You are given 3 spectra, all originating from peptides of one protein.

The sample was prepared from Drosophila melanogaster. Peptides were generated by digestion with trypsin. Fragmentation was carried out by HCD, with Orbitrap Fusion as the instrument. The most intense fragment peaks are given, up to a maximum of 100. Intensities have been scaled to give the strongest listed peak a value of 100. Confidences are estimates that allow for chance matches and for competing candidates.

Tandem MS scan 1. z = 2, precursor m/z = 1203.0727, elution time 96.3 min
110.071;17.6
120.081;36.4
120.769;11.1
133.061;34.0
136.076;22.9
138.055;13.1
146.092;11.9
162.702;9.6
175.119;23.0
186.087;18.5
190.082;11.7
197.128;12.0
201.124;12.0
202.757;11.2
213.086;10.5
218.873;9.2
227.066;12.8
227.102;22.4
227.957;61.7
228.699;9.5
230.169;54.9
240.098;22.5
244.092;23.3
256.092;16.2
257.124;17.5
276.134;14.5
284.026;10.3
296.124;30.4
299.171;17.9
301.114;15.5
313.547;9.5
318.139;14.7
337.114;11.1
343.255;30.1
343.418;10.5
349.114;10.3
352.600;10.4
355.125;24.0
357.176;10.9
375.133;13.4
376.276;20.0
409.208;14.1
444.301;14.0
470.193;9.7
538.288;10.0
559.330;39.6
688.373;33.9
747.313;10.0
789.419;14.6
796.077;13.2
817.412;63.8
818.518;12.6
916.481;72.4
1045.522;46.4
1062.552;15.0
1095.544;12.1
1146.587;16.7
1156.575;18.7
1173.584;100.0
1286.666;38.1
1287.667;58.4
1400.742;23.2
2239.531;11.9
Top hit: [TMT6plex]-LTDEEVEQLLANMEDQQGN
Est. probability: 99%
Annotation:
- 133.061: y1
- 190.082: y2
- 230.169: tag ion
- 299.171: internal-LAN
- 301.114: y3-NH3
- 318.139: y3
- 343.255: b1
- 357.176: internal-VEQ
- 375.133: internal-NME
- 444.301: b2
- 559.330: b3
- 688.373: b4
- 789.419: a5
- 817.412: b5
- 916.481: b6
- 1045.522: b7
- 1173.584: b8
- 1286.666: b9
- 1287.667: b9 isotope

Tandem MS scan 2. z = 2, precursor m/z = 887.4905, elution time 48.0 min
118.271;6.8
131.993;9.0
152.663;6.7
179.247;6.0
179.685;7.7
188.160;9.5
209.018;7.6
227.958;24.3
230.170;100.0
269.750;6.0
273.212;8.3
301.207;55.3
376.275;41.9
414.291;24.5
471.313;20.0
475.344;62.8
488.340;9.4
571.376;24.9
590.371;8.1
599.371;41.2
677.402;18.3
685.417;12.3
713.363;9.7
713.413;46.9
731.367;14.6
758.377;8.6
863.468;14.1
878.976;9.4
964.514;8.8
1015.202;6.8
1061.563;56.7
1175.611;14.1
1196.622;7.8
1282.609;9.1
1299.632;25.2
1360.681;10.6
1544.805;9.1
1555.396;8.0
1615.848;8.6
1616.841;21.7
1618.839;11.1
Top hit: [TMT6plex]-ALGQNPTE[Carbamidomethyl]SDVK[TMT6plex]
Est. probability: 90%
Annotation:
- 230.170: tag ion
- 273.212: a1
- 301.207: b1
- 376.275: y1
- 414.291: b2
- 471.313: b3
- 475.344: y2
- 571.376: a4
- 590.371: y3
- 599.371: b4
- 677.402: y4
- 685.417: a5
- 713.413: b5
- 863.468: y5
- 878.976: precursor-NH3++
- 964.514: y6
- 1061.563: y7
- 1175.611: y8
- 1282.609: b10-NH3
- 1299.632: b10
- 1360.681: y10

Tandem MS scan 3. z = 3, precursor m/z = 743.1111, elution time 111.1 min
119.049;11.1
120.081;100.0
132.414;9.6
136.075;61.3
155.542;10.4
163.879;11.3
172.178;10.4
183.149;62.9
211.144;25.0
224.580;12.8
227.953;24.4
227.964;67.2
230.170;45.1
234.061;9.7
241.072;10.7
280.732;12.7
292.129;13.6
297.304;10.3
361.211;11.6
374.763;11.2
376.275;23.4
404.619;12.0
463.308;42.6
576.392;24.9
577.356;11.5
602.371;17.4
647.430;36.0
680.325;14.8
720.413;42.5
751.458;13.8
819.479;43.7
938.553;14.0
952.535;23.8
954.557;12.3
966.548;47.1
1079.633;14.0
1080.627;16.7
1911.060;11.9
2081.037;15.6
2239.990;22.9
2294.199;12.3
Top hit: [TMT6plex]-ISFE[Methyl]VFLPIYQAISK[TMT6plex]
Est. probability: 90%
Annotation:
- 120.081: imm(F)
- 136.075: imm(Y)
- 183.149: internal-LP-CO
- 211.144: internal-LP
- 230.170: tag ion
- 292.129: internal-YQ
- 376.275: y1
- 463.308: y2
- 576.392: y3
- 577.356: b3
- 647.430: y4
- 720.413: b4
- 819.479: b5
- 938.553: y6
- 966.548: b6
- 1079.633: b7

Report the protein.
Myosin-2 essential light chain (Mlc-c, P54357).

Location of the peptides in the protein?
ALGQNPTESDVK (38-49), ISFEVFLPIYQAISK (61-75), LTDEEVEQLLANMEDQQGN (116-134).

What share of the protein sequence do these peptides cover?
In residues: 46 of 147, or 31%.